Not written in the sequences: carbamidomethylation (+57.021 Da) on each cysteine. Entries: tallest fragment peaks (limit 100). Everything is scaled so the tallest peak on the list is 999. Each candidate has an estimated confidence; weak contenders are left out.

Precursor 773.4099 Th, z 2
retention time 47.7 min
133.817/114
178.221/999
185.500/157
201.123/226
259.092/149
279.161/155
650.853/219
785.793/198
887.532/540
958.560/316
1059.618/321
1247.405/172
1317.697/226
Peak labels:
y7 887.532
y8 958.560
y9 1059.618
y11 1317.697
y11-NH3^2 650.853
a2 201.123
internal EE 259.092
Leading candidate: EVEETATAK(+114.04)NVLK (medium, 65%) or EVEETATAKNVLK(+114.04) (very low, 20%)
The fragments leave the site open.
Protein match: Condensin complex subunit 3 (NCAPG, Q9BPX3)
Observed mass: 1544.805 Da

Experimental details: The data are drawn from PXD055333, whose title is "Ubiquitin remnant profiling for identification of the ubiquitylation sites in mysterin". Organism(s): Homo sapiens. Sample conditions: strain: HEK293T; material: cells; genotype: mysterin wild type overexpression; extract: K-ε-GG ubiquitin remnant peptide enrichment. Enzyme used for proteolysis: trypsin. Acquisition: HCD on Orbitrap Fusion Lumos.